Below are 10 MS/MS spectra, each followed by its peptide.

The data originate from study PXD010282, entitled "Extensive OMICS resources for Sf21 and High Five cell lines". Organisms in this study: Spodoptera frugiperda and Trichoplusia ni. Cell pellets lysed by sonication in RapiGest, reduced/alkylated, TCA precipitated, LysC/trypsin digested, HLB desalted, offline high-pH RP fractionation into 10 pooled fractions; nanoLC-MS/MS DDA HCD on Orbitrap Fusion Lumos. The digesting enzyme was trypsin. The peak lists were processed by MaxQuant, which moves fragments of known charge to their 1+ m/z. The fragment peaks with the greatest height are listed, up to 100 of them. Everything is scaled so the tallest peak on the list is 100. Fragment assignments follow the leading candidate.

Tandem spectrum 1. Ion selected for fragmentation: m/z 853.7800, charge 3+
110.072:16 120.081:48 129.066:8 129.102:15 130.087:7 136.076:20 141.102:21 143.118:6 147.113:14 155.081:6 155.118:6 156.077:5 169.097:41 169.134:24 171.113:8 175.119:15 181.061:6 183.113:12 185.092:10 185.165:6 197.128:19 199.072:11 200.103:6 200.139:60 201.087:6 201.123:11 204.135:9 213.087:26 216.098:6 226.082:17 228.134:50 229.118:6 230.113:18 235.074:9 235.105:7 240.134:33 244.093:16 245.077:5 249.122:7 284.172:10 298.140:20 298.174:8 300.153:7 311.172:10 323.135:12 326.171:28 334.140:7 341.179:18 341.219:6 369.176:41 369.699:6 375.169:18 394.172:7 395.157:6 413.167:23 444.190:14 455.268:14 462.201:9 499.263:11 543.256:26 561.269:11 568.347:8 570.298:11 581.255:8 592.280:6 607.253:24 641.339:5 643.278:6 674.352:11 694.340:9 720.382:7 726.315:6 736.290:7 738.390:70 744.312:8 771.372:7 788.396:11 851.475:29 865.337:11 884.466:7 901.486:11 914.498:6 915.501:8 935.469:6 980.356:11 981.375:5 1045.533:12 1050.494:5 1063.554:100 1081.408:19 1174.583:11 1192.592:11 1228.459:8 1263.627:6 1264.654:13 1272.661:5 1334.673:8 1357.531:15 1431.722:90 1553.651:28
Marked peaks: y1+ +K 147.113, y2+ +H 284.172, y4+ +SQ 499.263, y5+ +A 570.298, y6+ +A 641.339, y7+ +P 738.390, y7++ 369.699, y8+ +L 851.475, y10+ +PD 1063.554, y11+ +E 1192.592, y12+ +A 1263.627, y13+ +A 1334.673, y14+ +P 1431.722, b2+ +NI 228.134, b3+ +M(ox) 375.169, b4+ +S 462.201, b5+ +V 561.269, b6+ +L 674.352, b7+ +N 788.396, b8+ +L 901.486, y1-H2O+ 129.102, y1-NH3+ 130.087, y7-H2O+ 720.382, y10-H2O+ 1045.533, y11-H2O+ 1174.583, b3-CH4SO+ 311.172, b4-H2O+ 444.190, b5-H2O+ 543.256, b7-NH3+ 771.372, a2+ 200.139, PA-CO internal 141.102, PA internal 169.097, PD-CO internal 185.092, AE internal 201.087, DL-CO internal 201.123, PD internal 213.087, SQ internal 216.098, DL internal 229.118, AAS internal 230.113, M(ox)S internal 235.074, PAA internal 240.134, AEP internal 298.140, PDL internal 326.171, M(ox)SV internal 334.140, LNL internal 341.219, PAAE internal 369.176, AEPD internal 413.167, PAAEPD internal 581.255, PAASQH internal 592.280, imm(H) 110.072
Peptide: NIM(ox)SVLNLNIPAAEPDLPAASQHK (prob. 0.99)
Precursor error: +0.7 ppm
Cleavages seen: 19 of 23
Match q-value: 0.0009
Residues whose order the peaks leave open: N1-I2, N9-I10, P15-D16, S21-Q22

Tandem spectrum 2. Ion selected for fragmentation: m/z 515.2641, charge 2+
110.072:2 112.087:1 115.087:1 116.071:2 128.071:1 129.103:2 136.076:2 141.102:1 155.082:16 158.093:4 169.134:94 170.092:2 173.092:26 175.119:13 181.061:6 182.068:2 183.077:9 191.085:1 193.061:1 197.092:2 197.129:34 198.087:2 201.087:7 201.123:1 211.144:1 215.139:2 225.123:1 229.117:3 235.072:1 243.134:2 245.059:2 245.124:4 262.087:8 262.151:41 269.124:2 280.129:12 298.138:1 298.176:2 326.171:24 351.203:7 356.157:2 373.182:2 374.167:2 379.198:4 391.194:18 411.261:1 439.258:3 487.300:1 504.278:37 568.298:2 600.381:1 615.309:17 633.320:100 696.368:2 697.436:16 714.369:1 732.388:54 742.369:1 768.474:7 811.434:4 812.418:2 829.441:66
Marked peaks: y1+ +R 175.119, y2+ +S 262.151, y3+ +E 391.194, y4+ +I 504.278, y5+ +E 633.320, y6+ +V 732.388, y7+ +P 829.441, b2+ +EA 201.087, b3+ +P 298.138, y1-NH3+ 158.093, y2-NH3+ 245.124, y3-H2O+ 373.182, y3-NH3+ 374.167, y5-H2O+ 615.309, y7-H2O+ 811.434, y7-NH3+ 812.418, b2-H2O+ 183.077, b3-H2O+ 280.129, b4-H2O+ 379.198, a2+ 173.092, PV-CO internal 169.134, PV internal 197.129, VE-CO internal 201.123, EI-CO internal 215.139, EI-H2O internal 225.123, VE internal 229.117, EI internal 243.134, PVE internal 326.171, PVEI internal 439.258, PVEIE internal 568.298, imm(R-NH3) 112.087
Peptide: EAPVEIESR (prob. 0.99)
Precursor error: -0.2 ppm
Cleavages seen: 7 of 8
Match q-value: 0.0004
Residues whose order the peaks leave open: E1-A2

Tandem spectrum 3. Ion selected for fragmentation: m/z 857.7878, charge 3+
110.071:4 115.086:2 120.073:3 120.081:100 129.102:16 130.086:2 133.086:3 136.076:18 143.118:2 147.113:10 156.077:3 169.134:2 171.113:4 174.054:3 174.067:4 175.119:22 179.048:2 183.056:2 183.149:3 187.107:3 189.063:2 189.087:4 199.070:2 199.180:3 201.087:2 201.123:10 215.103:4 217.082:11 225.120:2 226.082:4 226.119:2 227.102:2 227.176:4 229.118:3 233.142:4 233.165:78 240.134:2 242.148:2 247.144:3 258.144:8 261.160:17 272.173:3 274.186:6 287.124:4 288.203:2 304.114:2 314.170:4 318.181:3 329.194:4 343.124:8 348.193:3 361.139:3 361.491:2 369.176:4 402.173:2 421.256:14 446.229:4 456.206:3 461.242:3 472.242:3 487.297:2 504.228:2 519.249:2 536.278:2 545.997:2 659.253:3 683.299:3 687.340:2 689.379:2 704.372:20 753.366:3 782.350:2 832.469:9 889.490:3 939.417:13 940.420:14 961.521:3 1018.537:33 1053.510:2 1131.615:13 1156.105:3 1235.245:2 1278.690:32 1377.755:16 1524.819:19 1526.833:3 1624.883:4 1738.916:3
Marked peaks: y1+ +R 175.119, y3+ +VF 421.256, y4+ +D 536.278, y6+ +PA 704.372, y7+ +K 832.469, y8+ +E 961.521, y9+ +G 1018.537, y10+ +L 1131.615, y11+ +F 1278.690, y12+ +V 1377.755, y12++ 689.379, y13+ +F 1524.819, y15+ +DV 1738.916, y21++ 1156.105, b2+ +FI 261.160, b3+ +S 348.193, y4-NH3+ 519.249, y6-NH3+ 687.340, a2+ 233.165, GI-CO internal 143.118, GI internal 171.113, VD-CO internal 187.107, SE-CO internal 189.087, SE-H2O internal 199.070, IS internal 201.123, VD internal 215.103, SE internal 217.082, EK-H2O internal 240.134, VF internal 247.144, EK internal 258.144, SES internal 304.114, VDV internal 314.170, FLG internal 318.181, SESG internal 361.139, VDVF internal 461.242, imm(F) 120.081
Peptide: FISESGIVDVFVFLGEKPADVFR (prob. 0.98)
Precursor error: -0.2 ppm
Cleavages seen: 14 of 22
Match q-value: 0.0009
Residues whose order the peaks leave open: F1-I2, E4-V8, D9-V10, P18-A19, V21-F22

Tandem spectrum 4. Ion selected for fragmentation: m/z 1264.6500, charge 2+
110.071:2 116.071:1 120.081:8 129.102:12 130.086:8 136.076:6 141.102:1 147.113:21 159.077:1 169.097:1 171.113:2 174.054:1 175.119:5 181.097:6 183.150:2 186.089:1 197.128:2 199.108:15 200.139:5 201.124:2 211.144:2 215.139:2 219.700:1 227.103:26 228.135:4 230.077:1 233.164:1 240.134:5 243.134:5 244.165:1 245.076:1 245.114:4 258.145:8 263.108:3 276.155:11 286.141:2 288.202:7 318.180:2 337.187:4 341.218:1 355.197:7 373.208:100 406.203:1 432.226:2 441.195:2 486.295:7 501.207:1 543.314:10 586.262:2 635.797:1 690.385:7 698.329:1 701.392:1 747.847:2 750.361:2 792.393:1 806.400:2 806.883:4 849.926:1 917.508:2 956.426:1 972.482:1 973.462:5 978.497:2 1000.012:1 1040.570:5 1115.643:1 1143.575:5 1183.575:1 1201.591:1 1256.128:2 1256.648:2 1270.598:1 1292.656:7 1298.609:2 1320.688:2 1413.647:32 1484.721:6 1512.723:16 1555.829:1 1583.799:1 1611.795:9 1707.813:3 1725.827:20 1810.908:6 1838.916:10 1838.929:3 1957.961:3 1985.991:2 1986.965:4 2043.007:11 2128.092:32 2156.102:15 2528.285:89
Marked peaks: y1+ +K 147.113, y2+ +E 276.155, y3+ +P 373.208, y4+ +L 486.295, y5+ +G 543.314, y6+ +F 690.385, y8+ +NL 917.508, y10+ +VV 1115.643, y14+ 1555.829, y18++ 1000.012, y19+ +E 2128.092, y21++ +TG 1143.575, b2+ +LE 243.134, b9+ 973.462, b12+ +PVE 1298.609, b13+ +D 1413.647, b14+ +V 1512.723, b15+ +V 1611.795, b15++ 806.400, b16+ +N 1725.827, b17+ +L 1838.916, b18+ +F 1985.991, b19+ +G 2043.007, b20+ +L 2156.102, y1-H2O+ 129.102, y1-NH3+ 130.086, y2-H2O+ 258.145, y3-H2O+ 355.197, b9-NH3+ 956.426, b13-H2O++ 698.329, b14-H2O++ 747.847, b16-H2O+ 1707.813, a2+ 215.139, a14+ 1484.721, a15+ 1583.799, a17+ 1810.908, prec-NH3++ 1256.128, prec+ 2528.285, TG internal 159.077, GL internal 171.113, LP-CO internal 183.150, PV internal 197.128, PE-CO internal 199.108, NL-CO internal 200.139, LP internal 211.144, PE internal 227.103, NL internal 228.135, ED internal 245.076, LFG internal 318.180, NLFG internal 432.226, PVED internal 441.195, imm(F) 120.081
Peptide: LETGETGERPVEDVVNLFGLPEK (prob. 0.99)
Precursor error: +1.9 ppm
Cleavages seen: 15 of 22
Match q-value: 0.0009
Residues whose order the peaks leave open: L1-E2, T3-G4, T6-R9, P10-E12

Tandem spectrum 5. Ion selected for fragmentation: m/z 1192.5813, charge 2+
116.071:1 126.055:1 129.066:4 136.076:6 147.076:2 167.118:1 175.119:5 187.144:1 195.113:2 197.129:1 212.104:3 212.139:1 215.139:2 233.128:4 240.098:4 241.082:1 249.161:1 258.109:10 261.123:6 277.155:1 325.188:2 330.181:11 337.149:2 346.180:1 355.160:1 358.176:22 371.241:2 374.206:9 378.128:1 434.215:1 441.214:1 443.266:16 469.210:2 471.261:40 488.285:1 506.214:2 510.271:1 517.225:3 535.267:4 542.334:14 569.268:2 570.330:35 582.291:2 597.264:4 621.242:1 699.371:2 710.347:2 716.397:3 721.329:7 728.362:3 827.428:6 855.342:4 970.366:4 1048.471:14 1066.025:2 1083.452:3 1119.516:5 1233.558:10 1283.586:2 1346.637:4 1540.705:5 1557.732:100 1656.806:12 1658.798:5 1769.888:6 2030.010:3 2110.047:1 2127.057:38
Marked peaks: y1+ +R 175.119, y3+ +C(cam)V 434.215, y4+ +T 535.267, y6+ +GE 721.329, y9+ +PTE 1048.471, y10+ +A 1119.516, y11+ +N 1233.558, y12+ +I 1346.637, y14+ +PN 1557.732, y15+ +V 1656.806, y16+ +I 1769.888, y18+ +PY 2030.010, y19+ +P 2127.057, b2+ +EQ 258.109, b3+ +P 355.160, b6+ +PYI 728.362, b7+ +V 827.428, y14-NH3+ 1540.705, y19-NH3+ 2110.047, b2-H2O+ 240.098, b2-NH3+ 241.082, b3-H2O+ 337.149, b5-H2O+ 597.264, b6-H2O+ 710.347, PP-CO internal 167.118, PP internal 195.113, VP internal 197.129, PN internal 212.104, PY-CO internal 233.128, YI-CO internal 249.161, PY internal 261.123, YI internal 277.155, PNI internal 325.188, PPY internal 358.176, PYI internal 374.206, PPYI internal 471.261, PNINA internal 510.271, PPYIV internal 570.330, imm(Y) 136.076
Peptide: EQPPYIVPNINAPTEGETC(cam)VR (prob. 0.99)
Precursor error: +0.1 ppm
Cleavages seen: 13 of 20
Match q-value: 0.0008
Residues whose order the peaks leave open: E1-Q2, P4-Y5, P8-N9, P13-E15, G16-E17, C19-V20

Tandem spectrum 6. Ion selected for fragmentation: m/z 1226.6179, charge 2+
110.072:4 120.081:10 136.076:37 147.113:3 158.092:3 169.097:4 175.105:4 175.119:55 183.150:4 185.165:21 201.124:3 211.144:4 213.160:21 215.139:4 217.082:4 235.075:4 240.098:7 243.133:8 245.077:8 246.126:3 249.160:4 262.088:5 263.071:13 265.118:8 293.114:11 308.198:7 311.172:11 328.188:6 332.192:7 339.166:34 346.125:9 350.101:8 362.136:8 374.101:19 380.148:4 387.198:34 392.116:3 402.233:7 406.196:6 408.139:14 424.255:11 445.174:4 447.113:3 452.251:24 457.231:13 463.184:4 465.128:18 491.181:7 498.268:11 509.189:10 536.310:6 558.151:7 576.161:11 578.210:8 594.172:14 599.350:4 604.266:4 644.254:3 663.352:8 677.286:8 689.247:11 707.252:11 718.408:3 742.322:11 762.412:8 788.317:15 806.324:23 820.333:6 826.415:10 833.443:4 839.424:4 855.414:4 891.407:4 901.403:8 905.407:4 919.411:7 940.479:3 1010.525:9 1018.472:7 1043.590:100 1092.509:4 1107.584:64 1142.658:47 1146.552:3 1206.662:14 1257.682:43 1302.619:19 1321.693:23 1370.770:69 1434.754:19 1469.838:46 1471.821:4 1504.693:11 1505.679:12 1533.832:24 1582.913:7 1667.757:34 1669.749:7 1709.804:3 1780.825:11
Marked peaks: y1+ +R 175.119, y5+ 663.352, y6+ +Y 826.415, y8+ +LA 1010.525, y9+ +P 1107.584, y10+ +V 1206.662, y11+ +D 1321.693, y12+ +L 1434.754, y13+ +V 1533.832, b2+ +VL 213.160, b4+ +ED 457.231, b5+ +M(ox) 604.266, b7+ +SD 806.324, b8+ +I 919.411, b9+ +V 1018.472, y1-NH3+ 158.092, y5-CH4SO+ 599.350, y6-CH4SO+ 762.412, y9-CH4SO+ 1043.590, y10-CH4SO+ 1142.658, y11-CH4SO+ 1257.682, y12-CH4SO+ 1370.770, y13-CH4SO+ 1469.838, y14-CH4SO+ 1582.913, b7-CH4SO+ 742.322, b7-H2O+ 788.317, b8-CH4SO+ 855.414, b8-H2O+ 901.403, a2+ 185.165, a8+ 891.407, DIV internal 328.188, DM(ox)S internal 350.101, M(ox)SDI internal 463.184, DM(ox)SD internal 465.128, imm(Y) 136.076
Peptide: VLEDM(ox)SDIVLDVPLAYIM(ox)LDR (prob. 0.99)
Precursor error: -2.6 ppm
Cleavages seen: 13 of 20
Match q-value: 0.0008
Residues whose order the peaks leave open: V1-L2, E3-D4, S6-D7, L14-A15, I17-D20

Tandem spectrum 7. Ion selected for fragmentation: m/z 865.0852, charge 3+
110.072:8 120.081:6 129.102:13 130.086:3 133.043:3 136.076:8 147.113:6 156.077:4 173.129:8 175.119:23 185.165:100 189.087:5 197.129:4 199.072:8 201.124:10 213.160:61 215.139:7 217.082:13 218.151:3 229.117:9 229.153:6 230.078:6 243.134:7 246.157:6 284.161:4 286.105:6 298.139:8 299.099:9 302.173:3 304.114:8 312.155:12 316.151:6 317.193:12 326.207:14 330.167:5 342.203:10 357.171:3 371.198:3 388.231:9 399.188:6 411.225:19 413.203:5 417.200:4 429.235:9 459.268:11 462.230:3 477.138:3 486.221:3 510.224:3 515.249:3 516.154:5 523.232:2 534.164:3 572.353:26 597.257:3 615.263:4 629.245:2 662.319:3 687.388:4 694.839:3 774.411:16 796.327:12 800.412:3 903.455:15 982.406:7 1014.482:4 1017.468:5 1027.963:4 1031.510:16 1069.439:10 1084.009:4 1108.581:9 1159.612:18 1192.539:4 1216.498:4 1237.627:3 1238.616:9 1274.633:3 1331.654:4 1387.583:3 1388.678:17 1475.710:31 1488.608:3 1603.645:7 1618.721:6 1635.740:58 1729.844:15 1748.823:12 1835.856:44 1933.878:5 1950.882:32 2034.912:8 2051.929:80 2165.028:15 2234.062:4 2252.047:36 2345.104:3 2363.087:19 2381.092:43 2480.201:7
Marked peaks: y1+ +R 175.119, y2+ +A 246.157, y3+ +A 317.193, y4+ +A 388.231, y5+ +A 459.268, y6+ +L 572.353, y8+ +SD 774.411, y9+ +E 903.455, y10+ +Q 1031.510, y11+ +K 1159.612, y12+ +D 1274.633, y13+ +G 1331.654, y14+ +G 1388.678, y14++ 694.839, y15+ +S 1475.710, y16+ +C(cam) 1635.740, y17+ +I 1748.823, y18+ +S 1835.856, y19+ +D 1950.882, y20+ +T 2051.929, y21+ +I 2165.028, y22+ +S 2252.047, y23+ +E 2381.092, b2+ +IV 213.160, b3+ +E 342.203, b4+ +S 429.235, y10-NH3+ 1014.482, y16-NH3+ 1618.721, y20-NH3+ 2034.912, y20-H2O++ 1017.468, y23-H2O+ 2363.087, b4-H2O+ 411.225, a2+ 185.165, SI-CO internal 173.129, ES-CO internal 189.087, IT-H2O internal 197.129, ES-H2O internal 199.072, SI internal 201.124, IT internal 215.139, ES internal 217.082, VE internal 229.117, GGD internal 230.078, SIT-H2O internal 284.161, TDS-H2O internal 286.105, VES-H2O internal 298.139, SIT internal 302.173, TDS internal 304.114, ESI-H2O internal 312.155, VES internal 316.151, ESI internal 330.167, SITD internal 417.200, imm(C(cam)) 133.043
Peptide: IVESITDSIC(cam)SGGDKQESDLAAAAR (prob. 0.99)
Precursor error: +0.0 ppm
Cleavages seen: 22 of 24
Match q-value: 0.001
From protein: Clustered mitochondria protein homolog (LOC118269190, A0A9R0E0P2)
Residues whose order the peaks leave open: I1-V2, S18-D19

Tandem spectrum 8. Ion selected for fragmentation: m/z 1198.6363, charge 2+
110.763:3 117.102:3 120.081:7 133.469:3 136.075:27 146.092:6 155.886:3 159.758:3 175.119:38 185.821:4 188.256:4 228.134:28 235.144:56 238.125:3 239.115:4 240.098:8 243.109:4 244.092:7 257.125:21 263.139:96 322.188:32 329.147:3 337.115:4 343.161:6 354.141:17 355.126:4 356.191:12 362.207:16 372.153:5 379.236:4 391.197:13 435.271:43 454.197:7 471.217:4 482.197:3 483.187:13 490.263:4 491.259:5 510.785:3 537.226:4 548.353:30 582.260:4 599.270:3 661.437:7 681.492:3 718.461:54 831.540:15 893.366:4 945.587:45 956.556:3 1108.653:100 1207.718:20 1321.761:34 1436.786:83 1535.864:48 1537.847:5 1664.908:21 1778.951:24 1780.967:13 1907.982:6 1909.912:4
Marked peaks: y1+ +R 175.119, y2+ +F 322.188, y3+ +I 435.271, y4+ +I 548.353, y5+ +L 661.437, y6+ +G 718.461, y7+ +L 831.540, y8+ +N 945.587, y9+ +Y 1108.653, y10+ +V 1207.718, y11+ +N 1321.761, y12+ +D 1436.786, y13+ +V 1535.864, y14+ +E 1664.908, y15+ +N 1778.951, b2+ +VY 263.139, b3+ +V 362.207, b4+ +Q 490.263, a2+ 235.144, VQ internal 228.134, QN internal 243.109, NE internal 244.092, QQ internal 257.125, VDN internal 329.147, NEV internal 343.161, QNE-H2O internal 354.141, VQQ internal 356.191, QNE internal 372.153, YVQ internal 391.197, QNEV internal 471.217, imm(F) 120.081, imm(Y) 136.075
Peptide: VYVQQNEVDNVYNLGLIIFR (prob. 0.99)
Precursor error: +1.9 ppm
Cleavages seen: 18 of 19
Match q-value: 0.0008
Residues whose order the peaks leave open: V1-Y2

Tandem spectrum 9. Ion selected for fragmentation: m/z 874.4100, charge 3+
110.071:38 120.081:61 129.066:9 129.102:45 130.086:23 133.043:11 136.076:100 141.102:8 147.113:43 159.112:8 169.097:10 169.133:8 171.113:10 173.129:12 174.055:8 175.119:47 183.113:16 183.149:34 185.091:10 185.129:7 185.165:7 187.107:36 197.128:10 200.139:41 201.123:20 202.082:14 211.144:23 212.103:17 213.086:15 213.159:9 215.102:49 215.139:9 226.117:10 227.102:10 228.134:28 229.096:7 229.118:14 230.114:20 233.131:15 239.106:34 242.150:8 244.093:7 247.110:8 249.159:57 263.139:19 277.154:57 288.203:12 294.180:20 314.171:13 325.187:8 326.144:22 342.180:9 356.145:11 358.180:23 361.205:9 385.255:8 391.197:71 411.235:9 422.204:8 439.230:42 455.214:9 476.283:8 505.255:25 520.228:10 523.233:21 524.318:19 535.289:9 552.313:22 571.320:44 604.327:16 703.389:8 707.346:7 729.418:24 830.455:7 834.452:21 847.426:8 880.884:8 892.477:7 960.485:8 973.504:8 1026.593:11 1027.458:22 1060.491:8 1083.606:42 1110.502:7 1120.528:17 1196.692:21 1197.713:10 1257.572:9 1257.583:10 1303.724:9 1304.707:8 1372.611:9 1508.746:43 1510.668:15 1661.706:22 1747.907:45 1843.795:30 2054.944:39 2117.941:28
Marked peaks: y1+ +R 175.119, y4+ +GLC(cam) 505.255, y5+ +V 604.327, y6+ +V 703.389, y8+ +QE 960.485, y9+ +C(cam) 1120.528, y10+ +H 1257.583, y11+ +D 1372.611, y15++ 880.884, y18+ +PIM(ox) 2117.941, b2+ +YL 277.154, b3+ +N 391.197, y16-CH4SO+ 1843.795, a2+ 249.159, NIP internal 325.187, PIM(ox) internal 358.180, imm(H) 110.071, imm(C(cam)) 133.043, imm(Y) 136.076
Peptide: YLNIPIM(ox)VSSDDHC(cam)QEVVGLC(cam)R (prob. 0.99)
Precursor error: -0.1 ppm
Cleavages seen: 12 of 21
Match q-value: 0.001
Residues whose order the peaks leave open: Y1-L2, P5-M7, V8-D11, Q15-E16, G19-C21

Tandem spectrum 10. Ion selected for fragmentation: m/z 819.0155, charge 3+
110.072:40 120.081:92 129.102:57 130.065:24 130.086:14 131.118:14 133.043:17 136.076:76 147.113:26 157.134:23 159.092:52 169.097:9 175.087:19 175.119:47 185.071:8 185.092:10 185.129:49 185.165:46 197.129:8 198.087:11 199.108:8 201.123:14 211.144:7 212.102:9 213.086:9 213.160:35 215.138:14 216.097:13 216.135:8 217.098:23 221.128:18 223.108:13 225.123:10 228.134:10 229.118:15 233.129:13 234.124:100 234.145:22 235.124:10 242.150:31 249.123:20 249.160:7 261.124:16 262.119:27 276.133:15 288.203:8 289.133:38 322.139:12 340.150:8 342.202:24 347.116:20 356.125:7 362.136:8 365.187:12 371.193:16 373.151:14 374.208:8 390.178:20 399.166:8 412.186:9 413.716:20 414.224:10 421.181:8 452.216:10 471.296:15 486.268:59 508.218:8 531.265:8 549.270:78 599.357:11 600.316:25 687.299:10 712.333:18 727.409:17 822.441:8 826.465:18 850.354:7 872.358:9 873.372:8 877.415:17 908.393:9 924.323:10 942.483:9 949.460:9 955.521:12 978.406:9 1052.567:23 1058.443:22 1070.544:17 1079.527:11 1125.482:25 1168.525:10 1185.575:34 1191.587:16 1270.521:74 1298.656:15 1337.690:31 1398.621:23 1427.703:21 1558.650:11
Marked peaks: y1+ +K 147.113, y2+ +S 234.145, y3+ +M 365.187, y4+ +S 452.216, y5+ +P 549.270, y6+ +Y 712.333, y7+ +C(cam) 872.358, y8+ +W 1058.443, y10+ +PD 1270.521, y11+ +K 1398.621, y12+ +C(cam) 1558.650, y14++ +AW 908.393, b2+ +NF 262.119, b3+ +Q 390.178, y1-H2O+ 129.102, y1-NH3+ 130.086, y2-H2O+ 216.135, y5-H2O+ 531.265, b3-NH3+ 373.151, a2+ 234.124, SYA internal 322.139, PDW internal 399.166, SYAW internal 508.218, imm(F) 120.081, imm(C(cam)) 133.043, imm(Y) 136.076, imm(W) 159.092
Peptide: NFQSYAWC(cam)KPDWC(cam)YPSMSK (prob. 0.99)
Precursor error: +0.6 ppm
Cleavages seen: 14 of 18
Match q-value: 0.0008
Residues whose order the peaks leave open: N1-F2, S4-Y5, A6-W7, P10-D11